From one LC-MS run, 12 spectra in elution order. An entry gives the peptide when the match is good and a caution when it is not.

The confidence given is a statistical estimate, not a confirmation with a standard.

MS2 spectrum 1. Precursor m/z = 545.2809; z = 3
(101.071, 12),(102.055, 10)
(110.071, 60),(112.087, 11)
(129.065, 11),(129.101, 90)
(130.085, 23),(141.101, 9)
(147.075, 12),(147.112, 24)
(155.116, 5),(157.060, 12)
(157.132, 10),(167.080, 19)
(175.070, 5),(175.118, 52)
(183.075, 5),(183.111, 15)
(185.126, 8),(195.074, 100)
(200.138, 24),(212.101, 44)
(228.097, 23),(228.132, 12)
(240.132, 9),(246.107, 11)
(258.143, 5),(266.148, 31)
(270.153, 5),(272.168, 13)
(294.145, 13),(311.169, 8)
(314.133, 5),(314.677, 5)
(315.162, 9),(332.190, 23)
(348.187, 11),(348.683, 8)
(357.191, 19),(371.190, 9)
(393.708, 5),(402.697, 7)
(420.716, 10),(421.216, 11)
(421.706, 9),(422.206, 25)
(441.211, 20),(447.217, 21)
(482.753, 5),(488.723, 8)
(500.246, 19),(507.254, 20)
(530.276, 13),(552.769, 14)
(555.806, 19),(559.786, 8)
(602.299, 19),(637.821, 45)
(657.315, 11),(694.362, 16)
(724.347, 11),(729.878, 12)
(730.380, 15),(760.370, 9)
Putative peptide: SSAIAVKGDREQTDR selected as M+1
Confidence in the match: 99%
Chemical formula: C65H113N23O26; Matched intensity: 25%
Assigned peaks:
- 101.071: imm. Q
- 102.055: imm. E
- 112.087: imm. R-NH3
- 147.075: a2+
- 157.060: b2-H2O+
- 175.070: b2+
- 175.118: y1+
- 228.097: b3-H2O+
- 246.107: b3+
- 402.697: y6++
- 488.723: y8++
- 552.769: y9++
- 602.299: y10++
- 637.821: y11++
- 694.362: y12++
- 729.878: y13++
- 730.380: y13++ iso1

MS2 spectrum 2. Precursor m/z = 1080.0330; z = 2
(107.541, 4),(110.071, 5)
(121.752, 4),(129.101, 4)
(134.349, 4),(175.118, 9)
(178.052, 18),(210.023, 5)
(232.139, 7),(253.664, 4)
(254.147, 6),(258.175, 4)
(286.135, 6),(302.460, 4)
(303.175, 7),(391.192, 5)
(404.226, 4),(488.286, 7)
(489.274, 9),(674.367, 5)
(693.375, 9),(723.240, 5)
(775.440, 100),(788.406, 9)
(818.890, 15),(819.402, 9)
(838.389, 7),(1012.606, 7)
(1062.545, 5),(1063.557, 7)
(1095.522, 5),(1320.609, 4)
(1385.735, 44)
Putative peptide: ATVGEVGNAEQSNINWGKAGR selected as M+1
Confidence in the match: 90%
Chemical formula: C90H144N30O32; Matched intensity: 14%
Assigned peaks:
- 175.118: y1+
- 232.139: y2+
- 254.147: b3-H2O+
- 303.175: y3+
- 488.286: y5+
- 674.367: y6+
- 788.406: y7+

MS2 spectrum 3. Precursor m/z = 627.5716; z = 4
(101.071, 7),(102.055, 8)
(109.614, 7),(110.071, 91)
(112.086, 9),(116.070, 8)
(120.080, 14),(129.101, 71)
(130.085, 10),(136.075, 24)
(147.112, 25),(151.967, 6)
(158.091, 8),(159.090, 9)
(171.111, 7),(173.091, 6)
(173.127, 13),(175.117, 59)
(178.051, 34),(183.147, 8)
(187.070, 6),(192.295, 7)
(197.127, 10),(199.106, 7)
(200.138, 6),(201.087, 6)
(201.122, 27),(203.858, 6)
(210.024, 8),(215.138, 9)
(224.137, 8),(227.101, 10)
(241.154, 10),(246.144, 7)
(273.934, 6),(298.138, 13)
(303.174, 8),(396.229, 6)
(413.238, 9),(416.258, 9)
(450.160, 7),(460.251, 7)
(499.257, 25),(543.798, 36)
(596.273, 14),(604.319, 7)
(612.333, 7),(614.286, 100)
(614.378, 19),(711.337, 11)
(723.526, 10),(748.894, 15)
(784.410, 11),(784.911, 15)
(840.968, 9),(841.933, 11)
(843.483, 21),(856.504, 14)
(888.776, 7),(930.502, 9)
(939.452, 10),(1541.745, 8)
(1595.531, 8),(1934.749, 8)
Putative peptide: IRGGDDPLDASSVHPEAYPVVRR selected as M+1
Confidence in the match: 90%
Chemical formula: C108H172N34O35; Matched intensity: 54%
Assigned peaks:
- 102.055: imm. E
- 110.071: imm. H
- 112.086: imm. R-NH3
- 136.075: imm. Y
- 158.091: y1-NH3+
- 173.091: internal-EA-CO
- 175.117: y1+
- 187.070: internal-DA
- 197.127: internal-PV
- 199.106: internal-PE-CO
- 201.087: internal-EA
- 227.101: internal-PE
- 298.138: internal-PEA
- 499.257: b5+
- 543.798: y9++
- 596.273: b6-H2O+
- 612.333: y10++
- 614.286: b6+
- 711.337: b7+
- 748.894: y13++
- 784.410: y14++
- 784.911: y14++ iso1
- 841.933: y15++
- 843.483: y7-NH3+
- 939.452: b9+

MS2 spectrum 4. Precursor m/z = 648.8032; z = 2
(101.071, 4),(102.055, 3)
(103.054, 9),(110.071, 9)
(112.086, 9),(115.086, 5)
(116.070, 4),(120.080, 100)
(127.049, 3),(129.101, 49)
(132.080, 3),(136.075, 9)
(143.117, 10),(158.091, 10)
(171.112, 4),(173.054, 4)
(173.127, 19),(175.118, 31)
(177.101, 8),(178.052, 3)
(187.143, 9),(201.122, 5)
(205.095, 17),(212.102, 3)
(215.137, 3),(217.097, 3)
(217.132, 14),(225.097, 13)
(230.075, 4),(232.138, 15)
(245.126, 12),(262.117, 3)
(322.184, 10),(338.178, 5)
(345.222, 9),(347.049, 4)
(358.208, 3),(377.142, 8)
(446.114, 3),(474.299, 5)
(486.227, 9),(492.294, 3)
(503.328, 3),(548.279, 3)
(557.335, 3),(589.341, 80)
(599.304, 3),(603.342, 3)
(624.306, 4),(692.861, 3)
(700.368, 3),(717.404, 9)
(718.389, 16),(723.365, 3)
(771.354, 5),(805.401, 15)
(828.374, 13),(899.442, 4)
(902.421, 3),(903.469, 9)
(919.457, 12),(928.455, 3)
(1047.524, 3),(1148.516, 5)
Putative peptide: FGGDNSEPFLGR selected as M+1
Confidence in the match: 99%
Chemical formula: C57H82N16O19; Matched intensity: 61%
Assigned peaks:
- 102.055: imm. E
- 112.086: imm. R-NH3
- 120.080: imm. F
- 143.117: internal-LG-CO
- 158.091: y1-NH3+
- 171.112: internal-LG
- 173.054: internal-GD
- 175.118: y1+
- 177.101: a2+
- 205.095: b2+
- 217.132: internal-PF-CO
- 230.075: internal-DN
- 232.138: y2+
- 245.126: internal-PF
- 262.117: b3+
- 345.222: y3+
- 358.208: internal-PFL
- 377.142: b4+
- 492.294: y4+
- 589.341: y5+
- 700.368: y6-H2O+
- 718.389: y6+
- 805.401: y7+
- 902.421: y8-NH3+
- 919.457: y8+
- 1148.516: y11+

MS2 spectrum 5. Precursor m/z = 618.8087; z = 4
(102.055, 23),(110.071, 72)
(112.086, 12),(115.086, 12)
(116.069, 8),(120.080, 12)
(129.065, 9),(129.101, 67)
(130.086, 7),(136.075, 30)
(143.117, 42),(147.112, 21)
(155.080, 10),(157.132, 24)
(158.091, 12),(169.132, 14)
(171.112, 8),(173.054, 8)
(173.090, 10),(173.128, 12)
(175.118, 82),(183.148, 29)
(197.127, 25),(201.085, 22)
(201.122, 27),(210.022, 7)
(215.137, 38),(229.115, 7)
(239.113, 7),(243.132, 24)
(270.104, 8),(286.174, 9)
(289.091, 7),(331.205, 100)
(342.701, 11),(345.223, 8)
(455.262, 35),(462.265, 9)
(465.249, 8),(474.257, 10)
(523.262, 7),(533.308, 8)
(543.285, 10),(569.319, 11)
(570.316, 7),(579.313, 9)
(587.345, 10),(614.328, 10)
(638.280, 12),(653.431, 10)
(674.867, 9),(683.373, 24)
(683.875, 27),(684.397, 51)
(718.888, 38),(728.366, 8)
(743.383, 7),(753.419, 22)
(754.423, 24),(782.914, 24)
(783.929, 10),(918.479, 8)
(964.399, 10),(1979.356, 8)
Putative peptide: VETHGGGPGDGAAEVLDRPLPDGVR selected as M+1
Confidence in the match: 99%
Chemical formula: C104H167N33O37; Matched intensity: 52%
Assigned peaks:
- 102.055: imm. E
- 110.071: imm. H
- 112.086: imm. R-NH3
- 129.065: internal-GA
- 155.080: internal-GP
- 158.091: y1-NH3+
- 173.054: internal-GD
- 173.090: internal-AE-CO
- 175.118: y1+
- 201.085: internal-AE
- 201.122: a2+
- 229.115: b2+
- 239.113: internal-TH
- 270.104: internal-PGD
- 331.205: y3+
- 455.262: y8++
- 543.285: y5+
- 569.319: y10++
- 638.280: b7+
- 674.867: y12-NH3++
- 683.373: y12++
- 683.875: y12++ iso1
- 718.888: y13++
- 753.419: y7+
- 754.423: y7+ iso1
- 782.914: y15++
- 964.399: b11+

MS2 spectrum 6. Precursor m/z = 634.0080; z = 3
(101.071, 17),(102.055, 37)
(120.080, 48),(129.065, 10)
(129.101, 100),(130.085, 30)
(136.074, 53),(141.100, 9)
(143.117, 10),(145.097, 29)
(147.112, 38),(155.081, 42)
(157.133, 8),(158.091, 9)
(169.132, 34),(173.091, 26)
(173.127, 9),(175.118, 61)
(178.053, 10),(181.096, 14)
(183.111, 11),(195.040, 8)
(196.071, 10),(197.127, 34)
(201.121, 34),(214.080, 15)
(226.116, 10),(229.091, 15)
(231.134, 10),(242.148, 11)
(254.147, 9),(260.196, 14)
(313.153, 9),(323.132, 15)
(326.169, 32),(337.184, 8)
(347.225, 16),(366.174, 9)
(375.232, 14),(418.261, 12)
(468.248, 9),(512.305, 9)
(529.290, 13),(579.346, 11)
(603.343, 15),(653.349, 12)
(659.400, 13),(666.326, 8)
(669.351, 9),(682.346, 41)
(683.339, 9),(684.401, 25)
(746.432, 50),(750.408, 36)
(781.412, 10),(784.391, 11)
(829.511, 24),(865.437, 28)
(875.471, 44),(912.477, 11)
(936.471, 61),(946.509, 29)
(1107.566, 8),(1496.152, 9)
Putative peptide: NNKPVEVATAESLQASLK selected as M+1
Confidence in the match: 99%
Chemical formula: C81H139N23O29; Matched intensity: 44%
Assigned peaks:
- 101.071: imm. Q
- 102.055: imm. E
- 129.101: y1-H2O+
- 130.085: y1-NH3+
- 147.112: y1+
- 201.121: y4-NH3++
- 229.091: b2+
- 260.196: y2+
- 326.169: internal-PVE
- 347.225: y3+
- 418.261: y4+
- 468.248: b9-H2O++
- 529.290: y5-NH3+
- 659.400: y6+
- 682.346: b6+
- 746.432: y7+
- 781.412: b7+
- 875.471: y8+
- 936.471: b9-NH3+
- 946.509: y9+

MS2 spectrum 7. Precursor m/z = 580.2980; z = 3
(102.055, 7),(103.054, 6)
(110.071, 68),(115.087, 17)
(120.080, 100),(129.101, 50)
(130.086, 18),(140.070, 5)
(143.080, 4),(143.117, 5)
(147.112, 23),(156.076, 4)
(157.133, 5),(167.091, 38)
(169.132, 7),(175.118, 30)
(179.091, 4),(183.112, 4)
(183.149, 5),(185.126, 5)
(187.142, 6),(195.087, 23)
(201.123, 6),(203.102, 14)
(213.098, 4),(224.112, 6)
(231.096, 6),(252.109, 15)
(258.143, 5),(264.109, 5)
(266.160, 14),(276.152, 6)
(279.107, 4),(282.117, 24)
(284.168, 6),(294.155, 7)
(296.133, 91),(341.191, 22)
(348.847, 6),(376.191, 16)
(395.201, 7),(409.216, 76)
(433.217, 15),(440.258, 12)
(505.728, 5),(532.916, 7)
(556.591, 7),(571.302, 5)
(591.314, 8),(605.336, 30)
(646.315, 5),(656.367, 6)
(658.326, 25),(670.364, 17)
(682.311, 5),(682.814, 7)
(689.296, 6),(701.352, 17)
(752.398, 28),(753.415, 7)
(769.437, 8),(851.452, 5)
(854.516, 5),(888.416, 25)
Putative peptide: TH[Carbamidomethyl]IPVFVTESMVGHK
Confidence in the match: 55%
Other possibilities: [Carbamidomethyl]-THIPVFVTESMVGHK - 20%
Assigned peaks, taking the likeliest candidate:
- 102.055: imm. E
- 110.071: imm. H
- 120.080: imm. F
- 129.101: y1-H2O+
- 130.086: y1-NH3+
- 147.112: y1+
- 167.091: internal-GH-CO
- 183.112: internal-VT-H2O
- 195.087: internal-GH
- 201.123: internal-VT
- 203.102: internal-TE-CO
- 231.096: internal-TE
- 266.160: y2-H2O+
- 284.168: y2+
- 294.155: internal-VGH
- 296.133: b2+
- 341.191: y3+
- 409.216: b3+
- 440.258: y4+
- 571.302: y5+
- 605.336: b5+
- 658.326: y6+
- 752.398: b6+
- 888.416: y8+

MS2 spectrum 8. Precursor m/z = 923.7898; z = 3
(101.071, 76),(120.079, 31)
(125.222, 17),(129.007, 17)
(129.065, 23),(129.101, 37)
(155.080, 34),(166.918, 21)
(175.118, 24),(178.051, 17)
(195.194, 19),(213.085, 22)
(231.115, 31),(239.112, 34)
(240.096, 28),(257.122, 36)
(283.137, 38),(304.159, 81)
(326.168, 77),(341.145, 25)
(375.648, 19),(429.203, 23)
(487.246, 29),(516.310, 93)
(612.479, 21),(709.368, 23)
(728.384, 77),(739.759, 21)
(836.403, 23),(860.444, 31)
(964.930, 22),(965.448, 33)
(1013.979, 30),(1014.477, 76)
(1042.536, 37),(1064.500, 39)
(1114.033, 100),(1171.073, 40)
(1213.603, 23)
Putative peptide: ATQQLTVVSGERDEPDASGVPDLLRD selected as M+1
Confidence in the match: 60%
Assigned peaks:
- 101.071: imm. Q
- 155.080: b2-H2O+
- 283.137: b3-H2O+
- 326.168: internal-PDL
- 429.203: b4+
- 516.310: y4+
- 728.384: y6+
- 1013.979: y19++
- 1014.477: y19++ iso1
- 1042.536: y10+
- 1114.033: y21++

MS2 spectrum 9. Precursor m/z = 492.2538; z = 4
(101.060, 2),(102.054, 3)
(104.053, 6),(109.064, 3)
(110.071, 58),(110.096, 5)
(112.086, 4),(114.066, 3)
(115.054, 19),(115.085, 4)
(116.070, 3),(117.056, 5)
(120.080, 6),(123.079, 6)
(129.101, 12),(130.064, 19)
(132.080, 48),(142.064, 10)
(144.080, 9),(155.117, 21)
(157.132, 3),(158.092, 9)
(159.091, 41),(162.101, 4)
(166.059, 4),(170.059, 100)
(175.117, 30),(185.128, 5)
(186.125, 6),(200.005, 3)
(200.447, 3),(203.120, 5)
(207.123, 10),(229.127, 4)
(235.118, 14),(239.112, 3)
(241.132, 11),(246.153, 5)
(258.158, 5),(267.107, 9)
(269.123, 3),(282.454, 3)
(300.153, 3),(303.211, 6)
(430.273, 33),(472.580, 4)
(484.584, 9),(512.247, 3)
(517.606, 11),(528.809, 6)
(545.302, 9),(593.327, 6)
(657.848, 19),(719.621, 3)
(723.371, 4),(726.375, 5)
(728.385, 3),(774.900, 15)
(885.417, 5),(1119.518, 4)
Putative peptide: WVMPHEEERLLDALAR selected as M+1
Confidence in the match: 99%
Chemical formula: C87H137N25O25S; Matched intensity: 40%
Assigned peaks:
- 102.054: imm. E
- 104.053: imm. M
- 110.071: imm. H
- 112.086: imm. R-NH3
- 158.092: y1-NH3+
- 159.091: imm. W
- 175.117: y1+
- 229.127: y2-NH3+
- 246.153: y2+
- 258.158: a2+
- 300.153: internal-LDA
- 430.273: y4+
- 484.584: y12+++
- 528.809: y9++
- 545.302: y5+
- 593.327: y10++
- 657.848: y11++
- 726.375: y12++
- 774.900: y13++

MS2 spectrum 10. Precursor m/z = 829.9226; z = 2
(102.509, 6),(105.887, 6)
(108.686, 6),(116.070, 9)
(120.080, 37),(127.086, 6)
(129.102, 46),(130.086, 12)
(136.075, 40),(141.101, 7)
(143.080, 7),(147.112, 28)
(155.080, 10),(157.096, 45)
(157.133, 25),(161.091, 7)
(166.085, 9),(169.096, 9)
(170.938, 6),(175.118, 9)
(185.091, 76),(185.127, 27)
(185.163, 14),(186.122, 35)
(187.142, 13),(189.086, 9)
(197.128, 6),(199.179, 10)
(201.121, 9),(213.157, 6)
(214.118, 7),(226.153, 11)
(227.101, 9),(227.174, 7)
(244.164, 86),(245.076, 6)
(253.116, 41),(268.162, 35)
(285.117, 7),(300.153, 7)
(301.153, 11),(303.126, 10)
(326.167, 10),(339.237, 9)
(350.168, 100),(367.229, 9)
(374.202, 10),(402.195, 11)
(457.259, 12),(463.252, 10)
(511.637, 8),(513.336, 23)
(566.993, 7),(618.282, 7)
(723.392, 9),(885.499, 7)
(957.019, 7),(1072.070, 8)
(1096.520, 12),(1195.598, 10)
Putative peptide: KFIEDTYAGAVLPSF selected as M+1
Confidence in the match: 75%
Assigned peaks:
- 120.080: imm. F
- 136.075: imm. Y
- 166.085: y1+
- 253.116: y2+
- 350.168: y3+
- 463.252: y4+
- 1096.520: b10+
- 1195.598: b11+

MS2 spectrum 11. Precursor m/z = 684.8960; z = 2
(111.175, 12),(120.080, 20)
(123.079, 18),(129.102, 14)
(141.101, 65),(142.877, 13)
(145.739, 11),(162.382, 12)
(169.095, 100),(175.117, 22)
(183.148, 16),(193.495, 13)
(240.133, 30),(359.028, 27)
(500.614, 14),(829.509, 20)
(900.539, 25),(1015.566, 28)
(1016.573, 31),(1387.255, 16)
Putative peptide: APAIDALVVLTER selected as M+1
Confidence in the match: 99%
Chemical formula: C61H106N16O19; Matched intensity: 63%
Assigned peaks:
- 141.101: a2+
- 169.095: b2+
- 175.117: y1+
- 240.133: b3+
- 829.509: y7+
- 900.539: y8+
- 1015.566: y9+
- 1016.573: y9+ iso1

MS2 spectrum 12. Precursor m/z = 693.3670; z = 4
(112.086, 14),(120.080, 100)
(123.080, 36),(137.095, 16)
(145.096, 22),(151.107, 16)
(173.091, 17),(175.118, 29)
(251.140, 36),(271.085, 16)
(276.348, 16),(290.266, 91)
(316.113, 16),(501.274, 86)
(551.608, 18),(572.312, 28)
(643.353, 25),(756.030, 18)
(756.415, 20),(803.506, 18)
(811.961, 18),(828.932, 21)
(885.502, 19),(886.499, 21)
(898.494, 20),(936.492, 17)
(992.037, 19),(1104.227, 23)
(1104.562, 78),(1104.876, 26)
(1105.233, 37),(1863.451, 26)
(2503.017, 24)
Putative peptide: TAAEDEAVNVFAANLRDLLLAAPAGTR selected as M+1
Confidence in the match: 90%
Chemical formula: C120H197N35O40; Matched intensity: 44%
Assigned peaks:
- 112.086: imm. R-NH3
- 120.080: imm. F
- 145.096: a2+
- 173.091: b2+
- 175.118: y1+
- 251.140: y5++
- 316.113: internal-AED
- 501.274: y5+
- 572.312: y6+
- 643.353: y7+
- 811.961: y16++
- 885.502: y17++
- 992.037: y19++

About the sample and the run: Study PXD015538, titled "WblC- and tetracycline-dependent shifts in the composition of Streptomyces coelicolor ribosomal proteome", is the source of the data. The sample derives from Streptomyces coelicolor A3(2). The study tests whether the antibiotic-responsive transcription factor WblC (WhiB7) changes the protein composition of ribosomes during tetracycline stress in Streptomyces coelicolor. 70S ribosome fractions from untreated wild type, tetracycline-treated wild type and tetracycline-treated ΔwblC cells were compared by label-free quantitative proteomics. Sample details: strain: A3(2); material: 70S ribosome fraction; genotype: wblC deletion mutant; treatment: tetracycline; dose: 0.25 µg/ml; time: 2 h. Protease: trypsin. Instrument: Q Exactive (fragmentation by HCD).